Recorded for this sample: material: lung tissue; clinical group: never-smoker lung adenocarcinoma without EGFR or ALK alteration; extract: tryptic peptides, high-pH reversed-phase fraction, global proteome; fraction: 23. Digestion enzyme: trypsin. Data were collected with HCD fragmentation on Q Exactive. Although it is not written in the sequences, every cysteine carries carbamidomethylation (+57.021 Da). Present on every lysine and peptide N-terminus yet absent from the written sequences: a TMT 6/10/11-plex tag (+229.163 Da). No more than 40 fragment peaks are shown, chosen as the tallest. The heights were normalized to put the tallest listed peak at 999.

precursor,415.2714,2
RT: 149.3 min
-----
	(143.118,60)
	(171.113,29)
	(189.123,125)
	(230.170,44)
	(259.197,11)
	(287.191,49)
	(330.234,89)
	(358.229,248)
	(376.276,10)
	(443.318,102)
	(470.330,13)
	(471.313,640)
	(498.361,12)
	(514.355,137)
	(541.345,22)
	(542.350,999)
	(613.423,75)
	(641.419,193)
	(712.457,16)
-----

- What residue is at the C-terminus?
  It is valine (V).

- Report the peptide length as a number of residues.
  7 residues in total.

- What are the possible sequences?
  GALAVAV
Confidence: firm, 99%
Close rivals: none

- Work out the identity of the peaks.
  y2 189.123
b1 287.191
b2 358.229
b3 471.313
b4 542.350
b5 641.419
b6 712.457
y2-H2O 171.113
a1 259.197
a2 330.234
a3 443.318
a4 514.355
a5 613.423
cleaved tag 230.170

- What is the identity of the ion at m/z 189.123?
  Ion: y2. m/z: 189.123. Corresponds to the last 2 residues (AV), charge 1+.

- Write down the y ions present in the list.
  y2.

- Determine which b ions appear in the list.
  b1, b2, b3, b4, b5 and b6.